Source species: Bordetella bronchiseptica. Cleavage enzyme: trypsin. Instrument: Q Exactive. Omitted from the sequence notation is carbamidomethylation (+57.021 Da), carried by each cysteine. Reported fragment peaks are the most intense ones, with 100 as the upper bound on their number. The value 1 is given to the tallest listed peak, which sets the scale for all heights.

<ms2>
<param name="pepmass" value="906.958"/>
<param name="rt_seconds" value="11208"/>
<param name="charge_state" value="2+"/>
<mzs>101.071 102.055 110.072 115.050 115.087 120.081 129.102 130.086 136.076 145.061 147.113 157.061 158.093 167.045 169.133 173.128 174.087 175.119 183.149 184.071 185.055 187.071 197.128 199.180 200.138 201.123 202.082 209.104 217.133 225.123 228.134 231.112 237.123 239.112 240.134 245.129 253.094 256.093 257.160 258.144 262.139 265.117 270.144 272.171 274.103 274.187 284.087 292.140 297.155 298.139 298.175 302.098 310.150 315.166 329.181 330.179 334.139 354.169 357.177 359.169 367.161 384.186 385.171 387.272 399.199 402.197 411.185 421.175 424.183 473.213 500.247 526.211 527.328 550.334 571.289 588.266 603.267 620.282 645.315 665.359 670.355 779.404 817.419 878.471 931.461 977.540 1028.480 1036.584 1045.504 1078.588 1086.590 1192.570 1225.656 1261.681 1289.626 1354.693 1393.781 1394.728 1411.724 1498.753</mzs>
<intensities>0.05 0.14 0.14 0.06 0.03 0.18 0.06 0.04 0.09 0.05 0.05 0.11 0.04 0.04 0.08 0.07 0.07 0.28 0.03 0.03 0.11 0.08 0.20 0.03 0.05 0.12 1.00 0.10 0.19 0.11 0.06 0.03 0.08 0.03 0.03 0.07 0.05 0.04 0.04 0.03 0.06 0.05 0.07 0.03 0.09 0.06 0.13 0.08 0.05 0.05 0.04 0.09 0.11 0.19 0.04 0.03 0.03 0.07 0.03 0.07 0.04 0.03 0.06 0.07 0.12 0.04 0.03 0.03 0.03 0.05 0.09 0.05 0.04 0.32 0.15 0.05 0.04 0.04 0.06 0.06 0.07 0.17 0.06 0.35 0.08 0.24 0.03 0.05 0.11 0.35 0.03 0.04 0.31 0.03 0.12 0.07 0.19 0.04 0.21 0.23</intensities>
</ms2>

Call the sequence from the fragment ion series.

Since the precursor at m/z 906.958 has charge 2+, its neutral mass is 1811.901 Da.

y series, reading in from the C-terminus, initial value water plus a proton (19.018):
y1 175.119: +156.101 = R
y2 274.187: +99.068 = V
y3 387.272: +113.085 = L/I
y4 550.334: +163.062 = Y
y5 665.359: +115.025 = D
y6 779.404: +114.045 = N
y7 878.471: +99.067 = V
y8 977.540: +99.069 = V
y9 1078.588: +101.048 = T
y10 1225.656: +147.068 = F
y11 1354.693: +129.037 = E
y12 1411.724: +57.031 = G
y13 1498.753: +87.029 = S
From the final y ion to the full peptide (MH+): 314.16 = a gap (could be K + W, or Q + W, in either order)

b ions read from the N-terminal end; the starting point is a proton (1.007):
b2 202.082: +201.075 = a gap (could be N + S, in either order)
b3 315.166: +113.084 = L/I
b4 402.197: +87.031 = S
b ion 588.266: +186.069 = a gap (could be W, or A + D, or E + G, in either order)

Reading, N- to C-terminus: [201.075]LSGEFTVVNDYLVR (unresolved stretches are given as masses). L is written for L/I.

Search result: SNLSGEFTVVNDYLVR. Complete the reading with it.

SN accounts for the 201.075 gap (calc. 201.075).
The peptide's calculated mass is 1811.905 Da.

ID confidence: almost certain
What each peak is: 102.055: Imm-E; 120.081: Imm-F; 136.076: Imm-Y; 145.061: internal SG; 158.093: y1-NH3; 173.128: internal LS-CO; 174.087: a2; 175.119: y1; 184.071: b2-H2O; 185.055: b2-NH3; 187.071: internal GE; 200.138: internal NL-CO; 201.123: internal LS; 202.082: b2; 228.134: internal NL; 240.134: internal LSG-H2O; 256.093: internal SGE-H2O; 257.160: y2-NH3; 258.144: internal LSG; 274.103: internal SGE; 274.187: y2; 297.155: b3-H2O; 298.139: b3-NH3; 315.166: b3; 334.139: internal GEF; 384.186: b4-H2O; 385.171: b4-NH3; 387.272: y3; 402.197: b4; 550.334: y4; 588.266: b6; 665.359: y5; 779.404: y6; 878.471: y7; 977.540: y8; 1078.588: y9; 1225.656: y10; 1354.693: y11; 1411.724: y12; 1498.753: y13